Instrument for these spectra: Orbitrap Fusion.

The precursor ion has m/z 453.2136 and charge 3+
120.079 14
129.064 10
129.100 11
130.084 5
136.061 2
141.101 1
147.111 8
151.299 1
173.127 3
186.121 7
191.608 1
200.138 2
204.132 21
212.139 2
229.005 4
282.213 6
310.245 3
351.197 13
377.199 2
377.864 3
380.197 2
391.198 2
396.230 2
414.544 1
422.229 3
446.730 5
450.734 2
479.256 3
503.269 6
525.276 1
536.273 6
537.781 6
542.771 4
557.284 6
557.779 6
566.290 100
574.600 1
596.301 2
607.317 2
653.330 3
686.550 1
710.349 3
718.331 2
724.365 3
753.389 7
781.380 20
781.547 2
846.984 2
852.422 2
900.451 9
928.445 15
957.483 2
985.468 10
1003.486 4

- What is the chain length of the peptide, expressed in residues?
  It contains 14 residues.

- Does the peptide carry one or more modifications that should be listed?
  Yes. Mods: phosphorylation on S4.

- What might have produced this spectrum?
  1. GAGS[Phospho]IREAGGAFGK [99%]

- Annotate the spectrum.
    566.290 y12-H3PO4^2
  204.132 y2
  781.380 b9-H3PO4
  120.079 immonium F
  351.197 y3
  129.100 y1-H2O
  129.064 b2
  147.111 y1
  186.121 y2-H2O
  536.273 y6
  537.781 y11-H3PO4^2
  503.269 y10^2
  130.084 y1-NH3
  446.730 y9^2
  653.330 b7-H3PO4
  724.365 b8-H3PO4
  479.256 y5
  422.229 y4
  607.317 y7
  391.198 b9-H3PO4^2

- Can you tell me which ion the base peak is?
  m/z 566.290 is y12-H3PO4^2: the last 12 residues (GSIREAGGAFGK), charge 2+ after loss of phosphoric acid.

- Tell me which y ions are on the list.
  y1, y2, y3, y4, y5, y6, y7, y9 and y10.

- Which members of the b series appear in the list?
  b2.